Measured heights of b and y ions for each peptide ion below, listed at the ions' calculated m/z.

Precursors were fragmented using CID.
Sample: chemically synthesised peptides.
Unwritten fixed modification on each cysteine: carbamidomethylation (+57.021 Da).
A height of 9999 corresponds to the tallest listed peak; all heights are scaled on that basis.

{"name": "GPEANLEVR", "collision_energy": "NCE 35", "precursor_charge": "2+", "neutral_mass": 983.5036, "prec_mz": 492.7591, "MZ": [155.081,175.119,274.187,284.124,315.682,355.161,403.230,415.722,464.248,469.204,516.314,582.288,630.357,701.394,711.331,810.399,830.437,927.489], "int": [1837,1864,5449,3049,62,2556,6923,205,1802,1251,6723,1295,9999,9164,916,1499,4099,16], "annotation": ["b2","y1","y2","b3","y5^2+","b4","y3","y7^2+","y8^2+","b5","y4","b6","y5","y6","b7","b8","y7","y8"]}

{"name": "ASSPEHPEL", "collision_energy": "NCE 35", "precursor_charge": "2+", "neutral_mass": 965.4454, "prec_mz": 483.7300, "MZ": [132.102,159.076,246.108,261.145,343.161,358.197,361.179,404.695,418.183,448.211,472.204,495.256,609.263,624.299,706.315,721.352,808.384,835.358,895.416], "int": [1,836,349,38,35,1710,2053,9999,349,903,186,411,867,478,33,7123,5073,433,149], "annotation": ["y1","b2","b3","y2","b4","y3","y6^2+","y7^2+","b8^2+","y8^2+","b5","y4","b6","y5","b7","y6","y7","b8","y8"]}

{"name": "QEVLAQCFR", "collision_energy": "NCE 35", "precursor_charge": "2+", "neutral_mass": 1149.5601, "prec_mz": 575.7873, "MZ": [175.119,258.108,305.642,322.187,341.160,357.177,397.703,470.261,482.218,511.758,541.298,610.277,669.357,681.314,794.398,829.387,893.466,976.456,1022.509], "int": [476,926,122,1046,413,1409,1363,679,5053,68,668,7914,424,9999,4548,249,2485,269,81], "annotation": ["y1","b2","y4^2+","y2","y5^2+","b3","y6^2+","b4","y3","y8^2+","b5","y4","b6","y5","y6","b7","y7","b8","y8"]}

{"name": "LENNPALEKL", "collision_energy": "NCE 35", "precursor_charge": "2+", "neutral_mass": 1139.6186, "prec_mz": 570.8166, "MZ": [243.134,260.197,287.184,335.710,357.177,389.239,449.753,471.220,502.324,505.269,514.275,573.361,639.310,670.413,752.394,784.456,881.436,898.499,1009.531,1027.542], "int": [3857,4216,6,111,644,2624,583,2973,2751,1044,870,26,1687,6869,1886,2204,4694,9999,563,920], "annotation": ["b2","y2","y5^2+","y6^2+","b3","y3","y8^2+","b4","y4","b9^2+","y9^2+","y5","b6","y6","b7","y7","b8","y8","b9","y9"]}

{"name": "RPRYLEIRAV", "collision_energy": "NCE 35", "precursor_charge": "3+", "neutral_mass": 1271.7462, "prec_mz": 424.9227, "MZ": [173.116,189.123,205.635,229.658,254.161,287.166,294.179,343.708,345.224,350.721,408.230,410.262,432.253,458.309,464.772,510.303,542.822,558.830,573.326,578.341,587.351,686.410,700.435,815.452,863.499,928.536,1019.600], "int": [28,436,1799,126,835,568,46,1156,866,346,8012,538,54,8017,1118,1135,352,9999,115,86,4030,4,917,18,760,22,26], "annotation": ["y3^2+","y2","b3^2+","y4^2+","b2","b4^2+","y5^2+","b5^2+","y3","y6^2+","b6^2+","b3","y7^2+","y4","b7^2+","y8^2+","b8^2+","y9^2+","b4","b9^2+","y5","b5","y6","b6","y7","b7","y8"]}

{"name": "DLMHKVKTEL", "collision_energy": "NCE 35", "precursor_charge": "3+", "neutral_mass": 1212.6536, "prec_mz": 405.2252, "MZ": [229.118,245.647,249.112,261.145,295.181,362.694,426.742,490.287,497.218,541.787,549.821,589.356,625.313,717.451,724.381,852.476,854.509,953.524], "int": [3078,235,173,152,490,1659,642,1789,968,9999,2486,1741,524,2066,421,154,469,56], "annotation": ["b2","y4^2+","b4^2+","y2","y5^2+","b6^2+","b7^2+","y4","b4","b9^2+","y9^2+","y5","b5","y6","b6","b7","y7","b8"]}

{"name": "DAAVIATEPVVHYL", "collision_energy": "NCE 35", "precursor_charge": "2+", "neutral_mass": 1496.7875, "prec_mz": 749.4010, "MZ": [258.108,295.165,357.177,432.224,470.261,479.256,531.293,541.298,571.316,602.322,620.850,630.361,642.346,656.369,683.854,691.888,727.414,771.388,856.456,868.441,957.504,967.509,1028.541,1066.578,1141.625,1203.637,1240.694,1311.731,1366.700], "int": [1393,418,3115,4597,2250,84,922,2946,315,337,720,568,2673,375,4006,212,9999,4152,3083,318,5224,575,6171,3510,5820,880,369,58,7], "annotation": ["b3","y2","b4","y3","b5","y8^2+","y4","b6","y10^2+","b12^2+","y11^2+","y5","b7","y12^2+","b13^2+","y13^2+","y6","b8","y7","b9","y8","b10","y9","b11","y10","b12","y11","y12","b13"]}

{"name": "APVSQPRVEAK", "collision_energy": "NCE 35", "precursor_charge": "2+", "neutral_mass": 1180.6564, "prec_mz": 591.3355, "MZ": [169.097,218.150,268.166,347.193,350.211,355.198,414.240,418.243,446.261,457.756,482.764,483.256,507.291,518.283,555.817,580.309,602.362,699.415,736.410,827.473,835.478,914.505,964.521,1013.574,1035.558,1110.627], "int": [271,3318,1176,225,49,781,121,31,433,1648,1399,2697,2214,1166,7055,89,254,9589,552,1742,645,6420,9999,2364,2391,110], "annotation": ["b2","y2","b3","y3","y6^2+","b4","y7^2+","b8^2+","y4","y8^2+","b9^2+","b5","y9^2+","b10^2+","y10^2+","b6","y5","y6","b7","y7","b8","y8","b9","y9","b10","y10"]}

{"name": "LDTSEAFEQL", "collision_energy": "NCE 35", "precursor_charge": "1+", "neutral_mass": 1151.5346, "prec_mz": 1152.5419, "MZ": [330.166,389.203,417.198,536.271,546.241,607.309,617.278,736.351,764.346,823.383,893.389,924.431,1021.447,1039.458], "int": [81,307,392,1274,814,987,1255,658,3647,353,6064,643,9999,213], "annotation": ["b3","y3","b4","y4","b5","y5","b6","y6","b7","y7","b8","y8","b9","y9"]}